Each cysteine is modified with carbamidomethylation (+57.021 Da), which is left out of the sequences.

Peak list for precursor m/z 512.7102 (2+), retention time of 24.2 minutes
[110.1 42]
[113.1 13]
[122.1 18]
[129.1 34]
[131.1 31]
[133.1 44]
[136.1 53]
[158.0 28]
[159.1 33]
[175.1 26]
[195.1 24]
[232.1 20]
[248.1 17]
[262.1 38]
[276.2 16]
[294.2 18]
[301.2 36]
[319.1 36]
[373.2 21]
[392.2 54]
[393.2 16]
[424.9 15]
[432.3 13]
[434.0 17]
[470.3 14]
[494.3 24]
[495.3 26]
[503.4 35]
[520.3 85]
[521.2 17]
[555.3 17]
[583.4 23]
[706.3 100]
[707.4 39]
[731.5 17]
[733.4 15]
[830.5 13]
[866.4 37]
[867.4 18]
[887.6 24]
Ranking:
  ASCWQCGR, 99%
Modified residues: only the fixed ones
Theoretical neutral mass: 1023.4015 Da
Mass error: +4.3 ppm
Explained intensity: 51%
Bonds covered: 6 of 7
Organism: Trypanosoma brucei
Fragment ions: a2 131.1, y1-NH3 158.0, y1 175.1, y2 232.1, b3-H2O 301.2, b3 319.1, y3 392.2, y3 13C 393.2, y6^2 434.0, prec-H2O^2 503.4, y4 520.3, y4 13C 521.2, y5 706.3, y5 13C 707.4, y6 866.4, y6 13C 867.4

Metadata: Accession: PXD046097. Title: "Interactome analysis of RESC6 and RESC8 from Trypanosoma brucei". Taxon: Trypanosoma brucei. Recorded for this sample: strain: procyclic form 29-13; material: mitochondrial extract; extract: streptavidin pulldown of biotinylated proteins; genotype: RESC6-TurboID, RESC14 RNAi. The enzyme used for digestion was trypsin. Fragmentation was carried out by HCD, with Orbitrap Fusion Lumos as the instrument. MS2 resolution: low (0.5 m/z tolerance).